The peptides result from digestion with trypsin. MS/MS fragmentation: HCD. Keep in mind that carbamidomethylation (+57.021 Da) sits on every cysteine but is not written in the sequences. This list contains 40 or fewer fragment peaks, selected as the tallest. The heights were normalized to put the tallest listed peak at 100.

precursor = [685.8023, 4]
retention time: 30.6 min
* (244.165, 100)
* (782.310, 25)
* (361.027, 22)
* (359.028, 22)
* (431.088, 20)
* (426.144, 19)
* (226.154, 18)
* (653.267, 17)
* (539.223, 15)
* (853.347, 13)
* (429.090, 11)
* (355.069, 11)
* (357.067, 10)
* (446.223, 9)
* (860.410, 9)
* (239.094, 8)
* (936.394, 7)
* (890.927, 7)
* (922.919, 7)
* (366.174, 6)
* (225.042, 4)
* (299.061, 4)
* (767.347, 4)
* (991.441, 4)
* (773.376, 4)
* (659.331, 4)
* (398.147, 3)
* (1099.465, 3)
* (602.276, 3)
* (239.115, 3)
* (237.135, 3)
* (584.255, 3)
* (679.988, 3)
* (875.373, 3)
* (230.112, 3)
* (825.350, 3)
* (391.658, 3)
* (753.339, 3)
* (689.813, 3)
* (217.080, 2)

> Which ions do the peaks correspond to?
y2 at 244.165, y4 at 446.223, y6 at 659.331, y7 at 773.376, y8 at 860.410, y9 at 991.441, b3 at 426.144, b4 at 539.223, b5 at 653.267, b6 at 782.310, b6^2 at 391.658, b7 at 853.347, b13^2 at 767.347, b15^2 at 875.373, y2-18 at 226.154, b8-18 at 936.394, b12-18^2 at 689.813, a3 at 398.147, a7 at 825.350, int(SE) at 217.080, int(TQ) at 230.112, int(DHL) at 366.174

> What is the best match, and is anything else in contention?
(ac)-MDHLNEATQGKEHSEMSNNVSDPK [0.99]

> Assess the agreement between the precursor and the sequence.
The m/z should be 685.8039 in theory, so the error is -2.3 ppm.

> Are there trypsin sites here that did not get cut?
1 altogether: after K11.

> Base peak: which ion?
The ion observed at m/z 244.165 is y2. It represents the last 2 residues (PK), charge 1+.

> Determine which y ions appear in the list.
y2, y4, y6, y7, y8 and y9.